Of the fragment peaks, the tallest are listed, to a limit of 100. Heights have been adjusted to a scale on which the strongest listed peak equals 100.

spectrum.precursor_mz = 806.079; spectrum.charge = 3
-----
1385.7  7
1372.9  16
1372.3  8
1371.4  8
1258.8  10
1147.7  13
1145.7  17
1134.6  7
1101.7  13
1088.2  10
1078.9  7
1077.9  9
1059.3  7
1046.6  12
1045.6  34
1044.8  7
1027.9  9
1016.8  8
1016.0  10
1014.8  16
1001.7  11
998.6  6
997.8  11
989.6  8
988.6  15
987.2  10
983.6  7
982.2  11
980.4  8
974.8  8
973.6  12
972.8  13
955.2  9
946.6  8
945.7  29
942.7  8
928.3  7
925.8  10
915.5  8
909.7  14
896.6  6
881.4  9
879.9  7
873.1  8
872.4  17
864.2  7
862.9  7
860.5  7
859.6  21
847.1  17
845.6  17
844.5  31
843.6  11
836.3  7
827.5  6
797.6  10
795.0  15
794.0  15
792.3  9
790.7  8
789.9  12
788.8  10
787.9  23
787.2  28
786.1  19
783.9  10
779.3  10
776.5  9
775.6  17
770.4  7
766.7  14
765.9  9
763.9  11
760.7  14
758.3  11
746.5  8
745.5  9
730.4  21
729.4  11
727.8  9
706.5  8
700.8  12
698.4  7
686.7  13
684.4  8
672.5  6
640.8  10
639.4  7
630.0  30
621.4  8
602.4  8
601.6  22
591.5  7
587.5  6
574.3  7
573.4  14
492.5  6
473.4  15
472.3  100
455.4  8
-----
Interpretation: YVVNPTAVTAELIGEEEEPLSR
Confidence: high, 99%
PTMs: none
Molecular formula: C106H170N26O38
Backbone bonds with an ion: 12 of 21
Source protein: Uncharacterized protein (25N14.155, Q586K2)
Residues: 289-310
Protein's organism: Trypanosoma brucei
Residues the ladder does not order: Y1-V2, V3-P5, T6-A7, A10-E11, P19-R22
Peak labels: y4-NH3 at 455.4 | y4 at 472.3 | y4 M+1 at 473.4 | b5 at 573.4 | b5 M+1 at 574.3 | b12++ at 630.0 | b13++ at 686.7 | y6 at 730.4 | b7 at 745.5 | y14++ at 787.2 | b8 at 844.5 | b8 M+1 at 845.6 | y7 at 859.6 | y7 M+1 at 860.5 | b9 at 945.7 | b9 M+1 at 946.6 | y8 at 988.6 | y8 M+1 at 989.6 | y9 at 1045.6 | y9 M+1 at 1046.6 | y20++ at 1077.9 | b11 at 1145.7 | b12 at 1258.8

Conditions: The sample is from Trypanosoma brucei brucei TREU927. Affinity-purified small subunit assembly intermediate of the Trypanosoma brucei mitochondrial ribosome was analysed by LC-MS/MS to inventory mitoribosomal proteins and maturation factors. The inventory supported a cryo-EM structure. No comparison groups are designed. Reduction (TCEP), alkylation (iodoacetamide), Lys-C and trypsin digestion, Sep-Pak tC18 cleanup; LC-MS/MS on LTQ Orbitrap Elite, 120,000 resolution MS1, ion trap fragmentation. Conditions of this sample: strain: TREU927; material: affinity-purified mitoribosomal small subunit assembly intermediate. Protein digestion was performed with trypsin. Acquisition was done on LTQ Orbitrap Elite. Fragment tolerance: 0.5 m/z.